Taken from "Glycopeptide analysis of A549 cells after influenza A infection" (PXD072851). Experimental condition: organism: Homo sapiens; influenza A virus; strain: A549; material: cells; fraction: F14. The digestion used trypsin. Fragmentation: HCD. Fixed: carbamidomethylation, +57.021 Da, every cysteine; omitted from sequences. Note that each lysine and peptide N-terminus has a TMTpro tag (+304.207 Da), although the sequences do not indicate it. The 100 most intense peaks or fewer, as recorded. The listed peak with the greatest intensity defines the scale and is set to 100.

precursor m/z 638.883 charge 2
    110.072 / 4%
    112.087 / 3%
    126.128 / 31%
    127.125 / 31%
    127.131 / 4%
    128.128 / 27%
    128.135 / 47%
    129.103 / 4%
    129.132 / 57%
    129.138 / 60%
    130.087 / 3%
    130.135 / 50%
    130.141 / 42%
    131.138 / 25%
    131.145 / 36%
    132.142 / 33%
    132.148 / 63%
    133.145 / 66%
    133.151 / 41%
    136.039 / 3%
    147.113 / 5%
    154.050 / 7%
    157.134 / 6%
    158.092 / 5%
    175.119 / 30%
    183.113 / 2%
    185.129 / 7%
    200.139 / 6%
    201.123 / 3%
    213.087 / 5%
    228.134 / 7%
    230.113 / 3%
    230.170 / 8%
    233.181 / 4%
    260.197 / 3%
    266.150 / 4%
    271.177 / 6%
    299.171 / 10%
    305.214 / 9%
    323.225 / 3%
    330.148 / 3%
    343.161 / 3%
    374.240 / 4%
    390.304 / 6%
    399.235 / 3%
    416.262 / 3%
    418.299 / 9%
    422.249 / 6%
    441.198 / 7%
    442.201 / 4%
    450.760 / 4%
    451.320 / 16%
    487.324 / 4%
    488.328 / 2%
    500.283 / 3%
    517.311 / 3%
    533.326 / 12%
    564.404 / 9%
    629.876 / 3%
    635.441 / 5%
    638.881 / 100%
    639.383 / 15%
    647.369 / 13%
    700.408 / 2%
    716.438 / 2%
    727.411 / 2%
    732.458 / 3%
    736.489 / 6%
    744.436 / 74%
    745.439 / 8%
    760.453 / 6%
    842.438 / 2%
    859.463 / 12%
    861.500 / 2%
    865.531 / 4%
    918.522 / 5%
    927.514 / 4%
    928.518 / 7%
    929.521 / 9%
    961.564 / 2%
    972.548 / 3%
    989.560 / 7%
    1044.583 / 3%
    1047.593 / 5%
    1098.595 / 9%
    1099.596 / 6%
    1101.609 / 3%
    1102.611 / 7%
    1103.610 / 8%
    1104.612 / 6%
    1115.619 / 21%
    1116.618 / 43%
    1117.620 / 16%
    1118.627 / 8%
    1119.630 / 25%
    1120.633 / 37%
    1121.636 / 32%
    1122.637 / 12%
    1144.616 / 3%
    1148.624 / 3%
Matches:
- IDGGITGALR [0.99]
Mods: only the fixed ones
Intensity explained: 69%
Backbone bonds with an ion: 8 of 9
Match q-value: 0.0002
Labelled peaks: precursor²⁺ 638.881; y8 744.436; reporter 133.145; reporter 132.148; reporter 129.138; reporter 129.132; reporter 130.135; reporter 128.135; reporter 130.141; reporter 133.151; reporter 131.145; reporter 132.142; reporter 127.125; reporter 126.128; y1 175.119; reporter 128.128; reporter 131.138; precursor²⁺ iso1 639.383; b4 647.369; b2 533.326; y9 859.463; b1 418.299; intact tag 305.214; y8 iso1 745.439; internal-GGI 228.134; b8 989.560; y2-NH3 271.177; b5 760.453; a1 390.304; y1-NH3 158.092; b7 918.522; reporter 127.131; y4 416.262; y5 517.311; a5 732.458; internal-TGA 230.113; internal-DGGI 343.161; y4-NH3 399.235; y5-NH3 500.283; R-NH3 immonium 112.087; precursor-H2O²⁺ 629.876; y9-NH3 842.438; y8-NH3 727.411; b6 861.500; a8 961.564